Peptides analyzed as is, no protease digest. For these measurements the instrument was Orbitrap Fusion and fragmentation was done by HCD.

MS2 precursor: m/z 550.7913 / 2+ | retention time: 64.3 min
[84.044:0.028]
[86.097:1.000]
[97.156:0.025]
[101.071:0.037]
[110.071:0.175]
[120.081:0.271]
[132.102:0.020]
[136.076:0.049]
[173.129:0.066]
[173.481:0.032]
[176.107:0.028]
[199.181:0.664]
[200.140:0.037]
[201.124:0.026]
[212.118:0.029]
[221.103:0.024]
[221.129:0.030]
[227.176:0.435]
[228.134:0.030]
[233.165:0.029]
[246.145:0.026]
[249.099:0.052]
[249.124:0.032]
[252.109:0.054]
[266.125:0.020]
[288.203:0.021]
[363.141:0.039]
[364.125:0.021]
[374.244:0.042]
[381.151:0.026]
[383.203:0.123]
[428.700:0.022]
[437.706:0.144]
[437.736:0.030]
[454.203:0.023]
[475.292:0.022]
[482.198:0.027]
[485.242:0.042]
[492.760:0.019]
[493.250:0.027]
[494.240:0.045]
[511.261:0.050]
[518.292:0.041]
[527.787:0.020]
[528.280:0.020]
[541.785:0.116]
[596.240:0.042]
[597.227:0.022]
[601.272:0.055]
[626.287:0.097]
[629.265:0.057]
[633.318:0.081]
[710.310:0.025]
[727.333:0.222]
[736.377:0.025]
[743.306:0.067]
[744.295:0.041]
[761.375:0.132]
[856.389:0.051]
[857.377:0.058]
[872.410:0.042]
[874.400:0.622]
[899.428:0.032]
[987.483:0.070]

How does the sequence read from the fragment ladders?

The precursor has m/z 550.7913 and charge 2+, which gives a neutral mass of 1099.568 Da.

y-ion ladder, read starting at the C-terminus, from H2O plus a proton (19.018):
y1 132.102: +113.084 = L/I
y2 246.145: +114.043 = N
y3 383.203: +137.058 = H
y4 511.261: +128.058 = Q
y5 626.287: +115.026 = D
y6 727.333: +101.046 = T
y7 874.400: +147.067 = F
y8 987.483: +113.083 = L/I
The whole peptide (MH+) lies 113.09 above the last y ion, matching L/I

The b series is read from the N-terminus and starts from a proton (1.007):
b2 227.176: +226.169 = a gap consistent with L/I + L/I
b3 374.244: +147.068 = F
b4 475.292: +101.048 = T

This spectrum was matched to LLFTDQHNI, which has a computed mass of 1099.566 Da. Caveat: nothing in these steps tells L from I.

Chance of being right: 99%
Peak annotations:
imm L/I	86.097
a2	199.181
y7	874.400
b2	227.176
imm F	120.081
y6	727.333
imm H	110.071
y7++	437.706
y3	383.203
prec-H2O++	541.785
y5	626.287
y8	987.483
y7-NH3	857.377
int. HN	252.109
y7-H2O	856.389
y4	511.261
y8++	494.240
b8++	485.242
b3	374.244
imm Q	101.071
int. FT	249.124
y2-H2O	228.134
int. FT-CO	221.129
imm Q-NH3	84.044
y4-H2O	493.250
int. TDQH	482.198
y2	246.145
int. DQH	381.151
y6-NH3	710.310
b4	475.292
y7-H2O++	428.700
int. QH	266.125
y1	132.102